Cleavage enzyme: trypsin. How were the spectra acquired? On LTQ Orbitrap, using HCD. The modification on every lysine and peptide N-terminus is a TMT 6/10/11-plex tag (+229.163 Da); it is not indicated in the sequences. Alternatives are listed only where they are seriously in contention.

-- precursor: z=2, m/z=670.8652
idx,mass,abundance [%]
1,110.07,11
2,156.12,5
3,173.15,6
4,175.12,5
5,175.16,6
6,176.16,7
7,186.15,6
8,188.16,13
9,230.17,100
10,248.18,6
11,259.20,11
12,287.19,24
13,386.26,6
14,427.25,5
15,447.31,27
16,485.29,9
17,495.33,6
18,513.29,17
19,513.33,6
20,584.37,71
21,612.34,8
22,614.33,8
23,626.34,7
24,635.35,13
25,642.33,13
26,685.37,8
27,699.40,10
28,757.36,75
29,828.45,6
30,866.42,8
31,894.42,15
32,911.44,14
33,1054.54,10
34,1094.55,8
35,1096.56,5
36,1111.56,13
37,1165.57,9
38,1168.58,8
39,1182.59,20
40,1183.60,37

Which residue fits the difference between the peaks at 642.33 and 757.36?
The gap comes to 115.03. The residue that fits is aspartate (D), residue mass 115.03.

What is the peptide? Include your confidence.
  GPEEDHKA | confident, 99%

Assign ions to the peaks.
mz,ion
110.07,H immonium
230.17,cleaved tag
259.20,a1
287.19,b1
447.31,y2
485.29,a3
495.33,int. HK
513.29,b3
584.37,y3
614.33,a4
626.34,b7++
642.33,b4
699.40,y4
757.36,b5
828.45,y5
866.42,a6
894.42,b6
1054.54,y7